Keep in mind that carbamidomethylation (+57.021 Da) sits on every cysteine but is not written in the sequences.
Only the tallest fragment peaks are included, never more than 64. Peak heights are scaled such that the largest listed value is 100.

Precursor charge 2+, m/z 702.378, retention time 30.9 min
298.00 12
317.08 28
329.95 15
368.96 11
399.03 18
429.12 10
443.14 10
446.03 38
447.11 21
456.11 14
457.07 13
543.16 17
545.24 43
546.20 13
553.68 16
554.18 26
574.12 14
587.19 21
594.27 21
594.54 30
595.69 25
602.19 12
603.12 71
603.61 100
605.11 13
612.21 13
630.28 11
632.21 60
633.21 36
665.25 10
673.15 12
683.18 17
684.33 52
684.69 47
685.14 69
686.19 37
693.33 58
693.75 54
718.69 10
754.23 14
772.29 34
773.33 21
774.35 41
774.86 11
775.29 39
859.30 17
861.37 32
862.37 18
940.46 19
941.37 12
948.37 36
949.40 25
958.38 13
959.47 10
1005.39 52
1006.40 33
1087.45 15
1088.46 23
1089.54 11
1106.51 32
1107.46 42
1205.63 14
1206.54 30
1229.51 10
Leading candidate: VVVTGSSAASVEAAR
Assignment confidence: confident
Share of listed intensity explained: 54% | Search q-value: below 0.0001 | Measured neutral mass: 1402.741 Da | Order not fixed by the main ion series: none
Ion assignments: y3 = 317.08, y4 = 446.03, y5 = 545.24, y6 = 632.21, y8 = 774.35, y9 = 861.37, y10 = 948.37, y11 = 1005.39, y12 = 1106.51, y12++ = 553.68, y13 = 1205.63, y13++ = 603.12, b3 = 298.00, b4 = 399.03, b5 = 456.11, b6 = 543.16, b7 = 630.28, b9 = 772.29, b10 = 859.30, b11 = 958.38, b12 = 1087.45, b14 = 1229.51, y4-NH3 = 429.12, y12-H2O = 1088.46, b7-H2O = 612.21, b8-H2O = 683.18, b9-H2O = 754.23, b11-H2O = 940.46, precursor-H2O++ = 693.33, y5 M+1 = 546.20, b9 M+1 = 773.33, y9 M+1 = 862.37, b11-H2O M+1 = 941.37, y10 M+1 = 949.40, b11 M+1 = 959.47, y11 M+1 = 1006.40, y12-H2O M+1 = 1089.54

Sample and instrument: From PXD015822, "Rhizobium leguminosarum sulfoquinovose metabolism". Source species: Rhizobium cf. leguminosarum. Sample details: material: whole cell lysate; treatment: sulfoquinovose. Enzymatic digestion was performed using trypsin. Acquired on LTQ Orbitrap Elite with CID. Fragment masses are of low resolution, good to about 0.5 m/z.